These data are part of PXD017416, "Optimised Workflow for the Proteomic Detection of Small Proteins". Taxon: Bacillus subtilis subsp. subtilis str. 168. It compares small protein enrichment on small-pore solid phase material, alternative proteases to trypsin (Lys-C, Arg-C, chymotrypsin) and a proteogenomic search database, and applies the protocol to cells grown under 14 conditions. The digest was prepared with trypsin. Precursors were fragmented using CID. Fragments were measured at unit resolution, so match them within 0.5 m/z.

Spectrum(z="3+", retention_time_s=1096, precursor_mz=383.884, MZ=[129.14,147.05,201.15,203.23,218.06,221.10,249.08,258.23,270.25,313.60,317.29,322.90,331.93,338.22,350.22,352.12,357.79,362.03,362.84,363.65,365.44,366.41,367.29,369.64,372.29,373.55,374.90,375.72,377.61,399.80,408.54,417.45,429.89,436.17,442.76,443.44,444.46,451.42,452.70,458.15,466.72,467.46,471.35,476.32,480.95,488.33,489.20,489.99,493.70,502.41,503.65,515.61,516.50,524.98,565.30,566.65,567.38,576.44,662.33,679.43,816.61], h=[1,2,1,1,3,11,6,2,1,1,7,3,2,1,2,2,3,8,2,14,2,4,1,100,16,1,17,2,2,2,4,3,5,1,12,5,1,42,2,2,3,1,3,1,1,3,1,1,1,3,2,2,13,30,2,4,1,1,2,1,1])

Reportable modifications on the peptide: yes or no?
Yes: carbamylation on K7.

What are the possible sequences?
TFRAGEK[Carbamyl]VAK (90%)

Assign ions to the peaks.
y2: 218.06
a2: 221.10
b2: 249.08
y3: 317.29
b6^2+: 331.93
b7^2+: 417.45
y8-17^2+ or y8-18^2+: 442.76
y8^2+: 451.42
b8^2+: 466.72
y4-17: 471.35
y4: 488.33
y4 isotope: 489.20
b9^2+: 502.41
y9^2+: 524.98

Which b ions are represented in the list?
b2, b6, b7, b8 and b9.

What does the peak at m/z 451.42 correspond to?
The identity of the m/z 451.42 peak is y8^2+: the last 8 residues (RAGEKVAK), charge 2+.

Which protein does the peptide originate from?
Elongation factor P (efp, P49778), residues 53 to 62.

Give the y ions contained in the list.
y2, y3, y4, y8 and y9.